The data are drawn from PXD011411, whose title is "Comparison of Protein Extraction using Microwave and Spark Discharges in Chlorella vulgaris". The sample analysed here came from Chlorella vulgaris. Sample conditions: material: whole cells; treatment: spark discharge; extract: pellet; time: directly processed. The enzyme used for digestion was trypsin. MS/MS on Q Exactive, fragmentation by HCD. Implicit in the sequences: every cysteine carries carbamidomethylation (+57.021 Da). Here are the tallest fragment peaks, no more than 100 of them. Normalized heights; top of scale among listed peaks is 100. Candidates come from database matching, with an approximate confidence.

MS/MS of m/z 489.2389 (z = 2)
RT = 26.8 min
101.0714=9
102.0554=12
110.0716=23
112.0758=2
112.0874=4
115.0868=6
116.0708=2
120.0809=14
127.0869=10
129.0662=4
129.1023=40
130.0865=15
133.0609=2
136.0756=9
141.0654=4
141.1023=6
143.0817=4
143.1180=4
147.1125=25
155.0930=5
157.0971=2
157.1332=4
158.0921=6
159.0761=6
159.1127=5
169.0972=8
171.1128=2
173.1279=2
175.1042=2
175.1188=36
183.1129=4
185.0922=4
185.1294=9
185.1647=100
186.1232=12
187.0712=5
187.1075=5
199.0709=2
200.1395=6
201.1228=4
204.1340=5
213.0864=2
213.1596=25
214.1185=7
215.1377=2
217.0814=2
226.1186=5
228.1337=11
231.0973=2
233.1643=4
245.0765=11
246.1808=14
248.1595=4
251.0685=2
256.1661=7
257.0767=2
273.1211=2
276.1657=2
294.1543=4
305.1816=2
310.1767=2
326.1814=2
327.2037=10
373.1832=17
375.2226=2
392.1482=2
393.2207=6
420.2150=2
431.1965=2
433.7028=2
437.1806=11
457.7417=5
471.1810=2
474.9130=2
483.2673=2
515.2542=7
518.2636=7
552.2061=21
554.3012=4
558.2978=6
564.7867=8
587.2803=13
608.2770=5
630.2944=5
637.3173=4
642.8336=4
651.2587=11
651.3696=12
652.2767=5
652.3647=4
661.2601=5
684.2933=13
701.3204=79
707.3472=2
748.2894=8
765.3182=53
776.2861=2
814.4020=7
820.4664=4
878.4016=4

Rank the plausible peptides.
VINVDM(ox)DR
Assignment confidence: very strong

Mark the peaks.
112.0874 (Imm-R-NH3), 158.0921 (y1-NH3), 175.1188 (y1), 185.1647 (a2), 213.1596 (b2), 273.1211 (y2-NH3), 310.1767 (b3-NH3), 327.2037 (b3), 373.1832 (y3-CH4SO), 437.1806 (y3), 552.2061 (y4), 587.2803 (y5-CH4SO), 701.3204 (y6-CH4SO), 748.2894 (y6-NH3), 765.3182 (y6), 814.4020 (y7-CH4SO), 878.4016 (y7)

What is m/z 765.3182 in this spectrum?
m/z 765.3182 is labelled y6, which refers to the last 6 residues (NVDMDR), charge 1+.

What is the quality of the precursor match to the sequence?
Calculated m/z 489.2397 implies an error of -1.6 ppm.